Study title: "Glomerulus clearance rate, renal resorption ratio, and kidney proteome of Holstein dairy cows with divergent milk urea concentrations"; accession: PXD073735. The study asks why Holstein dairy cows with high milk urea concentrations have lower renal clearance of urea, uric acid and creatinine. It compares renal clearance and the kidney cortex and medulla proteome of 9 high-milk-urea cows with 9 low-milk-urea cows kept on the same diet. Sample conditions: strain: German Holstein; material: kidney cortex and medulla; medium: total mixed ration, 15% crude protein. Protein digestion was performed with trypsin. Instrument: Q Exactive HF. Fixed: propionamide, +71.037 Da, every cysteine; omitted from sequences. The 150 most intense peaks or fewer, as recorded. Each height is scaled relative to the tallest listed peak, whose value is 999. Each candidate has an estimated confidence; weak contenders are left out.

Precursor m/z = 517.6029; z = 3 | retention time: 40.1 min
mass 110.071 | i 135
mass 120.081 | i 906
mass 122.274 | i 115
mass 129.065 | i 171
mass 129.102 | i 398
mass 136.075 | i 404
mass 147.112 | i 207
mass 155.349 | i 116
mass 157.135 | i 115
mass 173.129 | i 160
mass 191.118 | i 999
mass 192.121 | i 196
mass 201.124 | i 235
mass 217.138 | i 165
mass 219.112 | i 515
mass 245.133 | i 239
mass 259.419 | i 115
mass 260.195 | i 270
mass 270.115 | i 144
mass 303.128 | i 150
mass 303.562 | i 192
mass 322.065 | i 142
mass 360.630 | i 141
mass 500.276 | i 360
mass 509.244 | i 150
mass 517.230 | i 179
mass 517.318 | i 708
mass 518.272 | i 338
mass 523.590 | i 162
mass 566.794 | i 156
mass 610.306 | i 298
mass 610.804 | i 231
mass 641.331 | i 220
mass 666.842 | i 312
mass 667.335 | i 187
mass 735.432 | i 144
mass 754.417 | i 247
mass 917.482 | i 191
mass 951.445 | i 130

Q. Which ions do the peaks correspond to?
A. y(1) +K at 147.112 | y(5) at 641.331 | y(6) +L at 754.417 | y(7) +Y at 917.482 | y(10)^2 +SGA at 566.794 | y(11)^2 +S at 610.306 | y(12)^2 +L at 666.842 | b(2) +AF at 219.112 | y(1)-H2O at 129.102 | a(2) at 191.118 | internal-GA at 129.065 | internal-LS-CO at 173.129 | internal-LS at 201.124 | internal-SSGA at 303.128 | immonium H at 110.071 | immonium F at 120.081 | immonium Y at 136.075 | a(2) 13C at 192.121 | y(11)^2 13C at 610.804

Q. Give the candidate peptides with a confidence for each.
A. AFLSSGAYLTHQQK
Conf.: 99%

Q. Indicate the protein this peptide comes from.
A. NADH dehydrogenase [ubiquinone] 1 beta subcomplex subunit 9 (NDUFB9, Q02369), residues 2 to 15.

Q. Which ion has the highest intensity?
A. It is a(2) at m/z 191.118: the first 2 residues (AF), charge 1+, minus CO.